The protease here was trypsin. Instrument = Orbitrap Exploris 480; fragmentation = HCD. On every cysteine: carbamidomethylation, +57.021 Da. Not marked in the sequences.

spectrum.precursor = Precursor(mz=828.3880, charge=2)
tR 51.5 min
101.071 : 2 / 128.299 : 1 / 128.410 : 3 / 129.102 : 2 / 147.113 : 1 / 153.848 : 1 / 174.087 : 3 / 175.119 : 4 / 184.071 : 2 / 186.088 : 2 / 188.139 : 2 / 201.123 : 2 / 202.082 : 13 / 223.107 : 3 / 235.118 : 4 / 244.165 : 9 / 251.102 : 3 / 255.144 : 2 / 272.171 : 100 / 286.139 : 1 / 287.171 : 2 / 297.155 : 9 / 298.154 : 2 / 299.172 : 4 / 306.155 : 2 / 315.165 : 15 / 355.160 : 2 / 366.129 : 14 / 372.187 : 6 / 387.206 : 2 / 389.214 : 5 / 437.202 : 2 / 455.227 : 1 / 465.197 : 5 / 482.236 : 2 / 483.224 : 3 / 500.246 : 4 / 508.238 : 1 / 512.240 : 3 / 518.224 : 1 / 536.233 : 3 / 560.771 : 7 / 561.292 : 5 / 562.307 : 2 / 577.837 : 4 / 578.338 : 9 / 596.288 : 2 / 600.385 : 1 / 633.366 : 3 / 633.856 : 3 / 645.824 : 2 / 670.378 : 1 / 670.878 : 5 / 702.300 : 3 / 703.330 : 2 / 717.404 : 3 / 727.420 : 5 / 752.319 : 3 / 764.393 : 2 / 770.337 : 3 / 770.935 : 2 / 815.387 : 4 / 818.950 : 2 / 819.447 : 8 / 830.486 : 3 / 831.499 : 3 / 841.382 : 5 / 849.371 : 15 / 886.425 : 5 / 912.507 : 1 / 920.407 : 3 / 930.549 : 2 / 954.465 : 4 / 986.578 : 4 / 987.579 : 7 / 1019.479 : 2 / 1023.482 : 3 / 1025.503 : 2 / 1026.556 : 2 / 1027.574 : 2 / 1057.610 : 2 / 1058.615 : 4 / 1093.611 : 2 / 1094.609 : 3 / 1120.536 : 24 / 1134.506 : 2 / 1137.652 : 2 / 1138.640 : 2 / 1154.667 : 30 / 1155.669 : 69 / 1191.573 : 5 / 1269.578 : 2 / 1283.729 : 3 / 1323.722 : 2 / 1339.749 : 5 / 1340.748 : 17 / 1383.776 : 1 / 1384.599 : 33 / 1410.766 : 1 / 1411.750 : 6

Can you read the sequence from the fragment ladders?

Neutral mass 1654.761 Da (precursor m/z 828.3880, 2+).

Reading from the C-terminal end, the y series starts at water plus a proton (19.018):
y1 175.119: +156.101 = R
y2 272.171: +97.052 = P
y 702.300: +430.129 = a gap, left open
y 815.387: +113.087 = L/I
y 886.425: +71.038 = A
y 1023.482: +137.057 = H
y 1120.536: +97.054 = P
y 1191.573: +71.037 = A
Step from the final y ion to the whole peptide (MH+): 464.20 = a gap, left open

Starting from a proton (1.007), the b series reads from the N-terminus:
b2 251.102: +250.095 = a gap that may be S + Y (this step gives no order)
b3 366.129: +115.027 = D
b4 465.197: +99.068 = V
b5 536.233: +71.036 = A
b 841.382: +305.149 = a gap, left open
b 954.465: +113.083 = L/I
b 1025.503: +71.038 = A
b 1269.578: +244.075 = a gap that may be D + E, or M(+15.99) + P (this step gives no order)
b 1384.599: +115.021 = D
What remains between the final b ion and the whole peptide (MH+, less water)? 253.16 = a gap that may be P + R (this step gives no order)

Together the steps give [250.095 Da]DVAPHALA[244.075 Da]DPR, with each open stretch written as its mass. L is written for L/I.

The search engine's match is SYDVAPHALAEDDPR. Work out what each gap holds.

SY weighs 250.095, for the gap of 250.095.
ED weighs 244.070, for the gap of 244.075.
Peptide mass: 1654.759 Da (calculated).

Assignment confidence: very high
Marked peaks:
mz,ion
175.119,y1
223.107,a2
235.118,int(PH)
251.102,b2
255.144,y2-NH3
272.171,y2
286.139,int(DVA)
306.155,int(APH)
366.129,b3
437.202,a4
465.197,b4
508.238,a5
512.240,y9^2
518.224,b5-H2O
536.233,b5
560.771,y10^2
596.288,y11^2
645.824,y12^2
702.300,y6
703.330,y13^2
815.387,y7
841.382,b8
886.425,y8
954.465,b9
1023.482,y9
1025.503,b10
1120.536,y10
1191.573,y11
1269.578,b12
1384.599,b13
Likely also present: NSIGQPAGVIRPGYPK (2+, m/z 827.46): y1 147.113, b2 202.082, y2 244.165, b3 315.165, b4 372.187, b5 500.246, y6 717.404, y7 830.486, y9 986.578, y10 1057.610, b11 1093.611, y11 1154.667, y13 1339.749